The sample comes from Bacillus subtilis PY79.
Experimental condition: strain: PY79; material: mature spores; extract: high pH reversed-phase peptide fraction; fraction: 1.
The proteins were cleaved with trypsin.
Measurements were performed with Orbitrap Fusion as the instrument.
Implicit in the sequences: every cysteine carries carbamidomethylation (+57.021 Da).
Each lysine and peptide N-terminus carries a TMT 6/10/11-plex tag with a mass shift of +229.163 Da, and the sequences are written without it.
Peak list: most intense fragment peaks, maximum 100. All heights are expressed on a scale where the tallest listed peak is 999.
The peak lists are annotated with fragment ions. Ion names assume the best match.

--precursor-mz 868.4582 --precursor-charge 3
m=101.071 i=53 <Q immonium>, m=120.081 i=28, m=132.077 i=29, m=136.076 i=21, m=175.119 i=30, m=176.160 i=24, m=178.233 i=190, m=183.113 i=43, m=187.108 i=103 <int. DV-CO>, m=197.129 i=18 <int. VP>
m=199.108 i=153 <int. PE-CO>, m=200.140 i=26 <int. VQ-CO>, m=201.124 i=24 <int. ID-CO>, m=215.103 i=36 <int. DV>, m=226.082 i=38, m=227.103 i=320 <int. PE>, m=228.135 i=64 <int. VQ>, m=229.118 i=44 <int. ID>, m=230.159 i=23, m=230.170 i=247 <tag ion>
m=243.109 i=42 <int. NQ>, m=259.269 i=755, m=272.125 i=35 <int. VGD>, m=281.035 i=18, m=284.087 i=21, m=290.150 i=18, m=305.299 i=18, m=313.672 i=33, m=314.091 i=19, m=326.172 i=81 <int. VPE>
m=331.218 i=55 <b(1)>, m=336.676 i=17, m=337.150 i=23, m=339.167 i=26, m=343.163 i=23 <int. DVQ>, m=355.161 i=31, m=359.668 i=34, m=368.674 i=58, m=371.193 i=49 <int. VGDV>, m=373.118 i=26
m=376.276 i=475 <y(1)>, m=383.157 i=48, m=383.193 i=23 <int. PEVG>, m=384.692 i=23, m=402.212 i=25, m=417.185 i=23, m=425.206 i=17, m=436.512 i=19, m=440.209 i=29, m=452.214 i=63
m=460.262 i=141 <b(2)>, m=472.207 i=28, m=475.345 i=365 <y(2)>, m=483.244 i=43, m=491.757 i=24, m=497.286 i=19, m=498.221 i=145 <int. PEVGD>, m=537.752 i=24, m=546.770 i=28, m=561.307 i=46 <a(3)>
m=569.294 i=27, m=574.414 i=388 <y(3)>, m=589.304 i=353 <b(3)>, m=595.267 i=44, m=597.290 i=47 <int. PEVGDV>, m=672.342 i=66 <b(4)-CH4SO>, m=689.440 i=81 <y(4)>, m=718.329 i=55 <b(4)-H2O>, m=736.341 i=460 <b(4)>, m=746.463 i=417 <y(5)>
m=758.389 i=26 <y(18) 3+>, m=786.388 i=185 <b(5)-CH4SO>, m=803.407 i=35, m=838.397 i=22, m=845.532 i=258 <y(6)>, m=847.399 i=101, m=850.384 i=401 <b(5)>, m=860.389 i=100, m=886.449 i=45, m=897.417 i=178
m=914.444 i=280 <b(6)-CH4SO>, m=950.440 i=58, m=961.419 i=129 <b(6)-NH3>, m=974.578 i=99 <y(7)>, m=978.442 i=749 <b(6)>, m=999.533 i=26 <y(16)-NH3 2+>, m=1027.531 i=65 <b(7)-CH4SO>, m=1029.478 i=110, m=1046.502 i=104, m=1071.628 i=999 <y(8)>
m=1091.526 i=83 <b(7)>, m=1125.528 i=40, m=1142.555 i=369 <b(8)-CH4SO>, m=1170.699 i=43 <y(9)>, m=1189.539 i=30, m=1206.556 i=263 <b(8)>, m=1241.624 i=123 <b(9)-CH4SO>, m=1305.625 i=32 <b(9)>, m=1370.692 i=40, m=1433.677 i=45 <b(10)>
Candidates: {"TEEM[+15.9949]NQIDVQVPEVGDVVK": 0.99}
Elemental formula: C106[13C]8H189N25[15N]2O39S
Error: -1.5 ppm
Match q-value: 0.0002
From protein: Small ribosomal subunit protein bS1 homolog (ypfD, P38494)
Location: 2-20